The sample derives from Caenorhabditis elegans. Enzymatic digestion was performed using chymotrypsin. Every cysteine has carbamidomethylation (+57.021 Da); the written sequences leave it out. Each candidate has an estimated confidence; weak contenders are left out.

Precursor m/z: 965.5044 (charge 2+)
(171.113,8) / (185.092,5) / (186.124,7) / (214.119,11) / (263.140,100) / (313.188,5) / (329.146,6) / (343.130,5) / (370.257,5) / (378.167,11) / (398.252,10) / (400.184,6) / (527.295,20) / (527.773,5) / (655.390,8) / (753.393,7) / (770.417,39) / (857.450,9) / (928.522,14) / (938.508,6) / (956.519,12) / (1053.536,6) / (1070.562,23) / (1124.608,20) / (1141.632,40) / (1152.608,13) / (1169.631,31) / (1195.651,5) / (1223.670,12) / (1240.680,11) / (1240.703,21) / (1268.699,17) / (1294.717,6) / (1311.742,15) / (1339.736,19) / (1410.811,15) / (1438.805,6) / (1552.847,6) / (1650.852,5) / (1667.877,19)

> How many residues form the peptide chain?
Residues: 18.

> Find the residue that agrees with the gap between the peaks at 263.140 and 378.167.
Delta = 115.027; match: aspartate (D) (residue mass 115.027).

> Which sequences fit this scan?
RAAVEKDSVNVVAVNDPF
Est. probability: 99%

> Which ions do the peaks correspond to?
{"y2": 263.140, "y3": 378.167, "b4": 398.252, "b5": 527.295, "b6": 655.390, "b7": 770.417, "b8": 857.450, "b9": 956.519, "b10": 1070.562, "b11": 1169.631, "b12": 1268.699, "b13": 1339.736, "b14": 1438.805, "b15": 1552.847, "b16": 1667.877, "b7-NH3": 753.393, "b9-H2O": 938.508, "b10-NH3": 1053.536, "b11-NH3": 1152.608, "b16-NH3": 1650.852, "a4": 370.257, "a9": 928.522, "a11": 1141.632, "a12": 1240.703, "a13": 1311.742, "a14": 1410.811, "AV internal": 171.113, "VN-CO internal": 186.124, "VN internal": 214.119, "VNV internal": 313.188, "VND internal": 329.146, "AVND internal": 400.184}

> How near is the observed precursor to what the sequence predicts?
The error is -0.7 ppm relative to the theoretical m/z of 965.5051.

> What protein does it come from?
Glyceraldehyde-3-phosphate dehydrogenase 2 (gpd-2, P17329), residues 20 to 37; the same sequence is also encoded elsewhere (other genes: 1).

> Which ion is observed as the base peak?
The ion y2 accounts for m/z 263.140: the last 2 residues (PF), charge 1+.